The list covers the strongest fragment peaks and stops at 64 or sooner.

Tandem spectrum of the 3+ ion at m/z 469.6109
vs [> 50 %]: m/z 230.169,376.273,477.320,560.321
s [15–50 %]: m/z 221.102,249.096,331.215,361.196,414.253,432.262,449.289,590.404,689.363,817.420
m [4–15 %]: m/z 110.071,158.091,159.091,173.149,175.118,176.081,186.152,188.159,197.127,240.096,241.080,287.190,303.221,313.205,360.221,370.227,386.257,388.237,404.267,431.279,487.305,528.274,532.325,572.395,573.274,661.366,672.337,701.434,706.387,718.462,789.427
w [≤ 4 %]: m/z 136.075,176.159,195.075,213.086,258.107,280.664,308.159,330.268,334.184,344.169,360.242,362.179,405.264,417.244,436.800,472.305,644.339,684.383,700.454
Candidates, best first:
1) [TMT6plex]-TTQEQLTK[TMT6plex] (near certain, 99%)
Calculated mass: 1405.8182 Da; Error: -5.2 ppm; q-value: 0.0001; Measured neutral mass: 1405.811 Da
Ions assigned:
- 376.273: y1
- 477.320: y2
- 590.404: y3
- 718.462: y4
- 331.215: b1
- 432.262: b2
- 560.321: b3
- 689.363: b4
- 817.420: b5
- 572.395: y3-H2O
- 287.190: y3-NH3++
- 700.454: y4-H2O
- 701.434: y4-NH3
- 414.253: b2-H2O
- 672.337: b4-NH3
- 303.221: a1
- 404.267: a2
- 532.325: a3
- 661.366: a4
- 789.427: a5
- 240.096: internal QE-H2O
- 258.107: internal QE
- 230.169: cleaved tag

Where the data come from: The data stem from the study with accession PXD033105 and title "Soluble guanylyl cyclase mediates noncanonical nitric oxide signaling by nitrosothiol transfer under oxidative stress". Species listed for the study: Mus musculus and Rattus norvegicus. Digestion of the proteins employed trypsin. MS/MS acquired on Q Exactive HF.